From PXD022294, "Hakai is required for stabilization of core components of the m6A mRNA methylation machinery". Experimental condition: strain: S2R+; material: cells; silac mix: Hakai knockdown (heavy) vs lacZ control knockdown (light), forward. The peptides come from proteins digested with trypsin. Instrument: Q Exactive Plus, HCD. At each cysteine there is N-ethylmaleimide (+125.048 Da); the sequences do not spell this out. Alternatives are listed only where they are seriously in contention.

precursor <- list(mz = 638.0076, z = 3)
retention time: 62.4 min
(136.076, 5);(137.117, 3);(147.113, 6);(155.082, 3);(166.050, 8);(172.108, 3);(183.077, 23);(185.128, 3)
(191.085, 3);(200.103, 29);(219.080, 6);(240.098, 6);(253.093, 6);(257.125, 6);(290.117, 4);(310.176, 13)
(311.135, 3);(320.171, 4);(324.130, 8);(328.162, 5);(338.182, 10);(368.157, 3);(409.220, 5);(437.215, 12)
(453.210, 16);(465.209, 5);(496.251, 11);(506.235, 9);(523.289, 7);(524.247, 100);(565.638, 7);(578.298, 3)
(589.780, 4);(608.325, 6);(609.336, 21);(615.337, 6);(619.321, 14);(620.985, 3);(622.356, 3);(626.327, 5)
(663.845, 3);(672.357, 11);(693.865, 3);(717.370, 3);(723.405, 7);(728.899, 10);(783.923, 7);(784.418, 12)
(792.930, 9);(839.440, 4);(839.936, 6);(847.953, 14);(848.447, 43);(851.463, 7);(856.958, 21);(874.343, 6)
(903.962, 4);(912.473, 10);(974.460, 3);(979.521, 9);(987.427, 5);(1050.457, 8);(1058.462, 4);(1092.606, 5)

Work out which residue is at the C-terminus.
K = lysine.

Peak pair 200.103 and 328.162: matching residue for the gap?
Peak-to-peak difference 128.059; matches glutamine (Q), residue mass 128.059.

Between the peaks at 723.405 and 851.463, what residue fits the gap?
The spacing comes out at 128.058. That corresponds to glutamine (Q), residue mass 128.059.

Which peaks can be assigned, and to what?
147.11 → y1 +K
310.18 → y2 +Y
523.29 → y4 +NV
622.36 → y5 +V
723.41 → y6 +T
851.46 → y7 +Q
979.52 → y8 +Q
1092.61 → y9 +L
615.34 → y10++ +H
672.36 → y11++ +N
728.90 → y12++ +I
792.93 → y13++ +Q
856.96 → y14++ +Q
200.10 → b2 +AQ
328.16 → b3 +Q
663.85 → y11-NH3++
783.92 → y13-H2O++
784.42 → y13-NH3++
847.95 → y14-H2O++
848.45 → y14-NH3++
912.47 → y15-NH3++
183.08 → b2-NH3
311.14 → b3-NH3
172.11 → a2
257.13 → internal QQ
136.08 → Imm-Y

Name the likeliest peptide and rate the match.
AQQQINHLQQTVNVYK
Confidence in the match: confident, 99%
Close rivals: none found